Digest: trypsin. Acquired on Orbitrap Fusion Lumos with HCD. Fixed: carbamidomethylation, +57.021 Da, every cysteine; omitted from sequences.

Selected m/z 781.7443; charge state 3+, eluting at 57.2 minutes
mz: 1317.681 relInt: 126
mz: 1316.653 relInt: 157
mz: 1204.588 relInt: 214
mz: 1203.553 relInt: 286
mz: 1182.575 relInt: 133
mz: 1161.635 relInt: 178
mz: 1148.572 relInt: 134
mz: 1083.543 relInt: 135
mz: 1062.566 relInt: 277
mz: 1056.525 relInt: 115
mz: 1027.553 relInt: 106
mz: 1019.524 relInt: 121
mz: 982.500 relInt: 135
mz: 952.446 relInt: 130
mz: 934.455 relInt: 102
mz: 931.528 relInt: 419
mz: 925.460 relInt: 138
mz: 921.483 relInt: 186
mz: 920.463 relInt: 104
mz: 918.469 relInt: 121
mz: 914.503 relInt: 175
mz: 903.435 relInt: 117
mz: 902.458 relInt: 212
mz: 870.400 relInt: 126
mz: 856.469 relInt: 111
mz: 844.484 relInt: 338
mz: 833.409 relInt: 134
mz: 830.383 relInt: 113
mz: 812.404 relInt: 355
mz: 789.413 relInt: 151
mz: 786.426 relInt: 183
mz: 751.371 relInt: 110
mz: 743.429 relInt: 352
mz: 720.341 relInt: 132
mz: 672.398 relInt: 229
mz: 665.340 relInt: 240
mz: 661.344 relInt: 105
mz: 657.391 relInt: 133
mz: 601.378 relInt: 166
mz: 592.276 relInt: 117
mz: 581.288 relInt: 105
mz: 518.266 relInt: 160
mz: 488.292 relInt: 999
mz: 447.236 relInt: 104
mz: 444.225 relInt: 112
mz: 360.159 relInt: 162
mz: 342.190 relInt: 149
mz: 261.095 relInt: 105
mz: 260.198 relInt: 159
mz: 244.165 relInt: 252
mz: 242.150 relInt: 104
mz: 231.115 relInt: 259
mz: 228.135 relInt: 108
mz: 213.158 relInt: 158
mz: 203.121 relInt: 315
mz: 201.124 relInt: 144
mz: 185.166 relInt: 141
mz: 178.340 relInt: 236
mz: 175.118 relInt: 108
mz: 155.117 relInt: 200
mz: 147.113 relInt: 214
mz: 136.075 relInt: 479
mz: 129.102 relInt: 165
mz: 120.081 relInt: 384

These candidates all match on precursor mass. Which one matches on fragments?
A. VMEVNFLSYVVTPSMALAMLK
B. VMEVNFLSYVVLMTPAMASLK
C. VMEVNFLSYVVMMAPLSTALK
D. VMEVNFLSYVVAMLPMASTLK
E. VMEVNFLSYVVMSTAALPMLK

Option E. Matches (b and y ions) = 10 for A, 10 for B, 11 for C, 10 for D and 14 for E.

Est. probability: 99%
Peak labels:
488.29 → y4
136.08 → imm. Y
931.53 → y9
120.08 → imm. F
844.48 → y8
203.12 → a2
1062.57 → y10
231.12 → b2
147.11 → y1
902.46 → b8-H2O
1161.64 → y11
914.50 → y9-NH3
601.38 → y5
129.10 → y1-H2O
360.16 → b3
260.20 → y2
201.12 → LS internal
833.41 → b7
1182.58 → b10
720.34 → b6
903.44 → b8-NH3
920.46 → b8